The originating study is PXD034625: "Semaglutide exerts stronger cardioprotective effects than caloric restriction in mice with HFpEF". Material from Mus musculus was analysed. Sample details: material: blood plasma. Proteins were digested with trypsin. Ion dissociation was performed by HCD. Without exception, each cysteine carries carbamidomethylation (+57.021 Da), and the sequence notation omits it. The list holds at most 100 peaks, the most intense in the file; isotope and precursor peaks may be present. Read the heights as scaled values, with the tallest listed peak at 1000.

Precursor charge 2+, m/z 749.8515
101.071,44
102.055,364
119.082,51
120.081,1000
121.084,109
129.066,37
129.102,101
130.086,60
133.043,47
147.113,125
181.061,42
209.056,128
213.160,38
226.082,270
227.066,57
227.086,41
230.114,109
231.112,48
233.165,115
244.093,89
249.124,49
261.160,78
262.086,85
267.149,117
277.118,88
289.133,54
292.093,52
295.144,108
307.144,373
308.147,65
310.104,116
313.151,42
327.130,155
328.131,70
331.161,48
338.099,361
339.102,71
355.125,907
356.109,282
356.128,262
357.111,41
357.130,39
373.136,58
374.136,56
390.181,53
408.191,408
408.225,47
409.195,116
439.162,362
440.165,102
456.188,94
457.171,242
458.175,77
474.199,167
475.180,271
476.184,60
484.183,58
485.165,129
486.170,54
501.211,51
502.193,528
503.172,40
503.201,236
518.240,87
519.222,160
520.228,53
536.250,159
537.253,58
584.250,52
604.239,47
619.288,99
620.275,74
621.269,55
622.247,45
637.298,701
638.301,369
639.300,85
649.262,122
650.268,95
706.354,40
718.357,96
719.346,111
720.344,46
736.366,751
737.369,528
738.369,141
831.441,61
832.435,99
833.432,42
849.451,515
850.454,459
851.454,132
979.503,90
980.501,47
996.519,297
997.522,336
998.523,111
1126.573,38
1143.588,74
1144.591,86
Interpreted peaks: no ion series assigned
Rank 1: not identified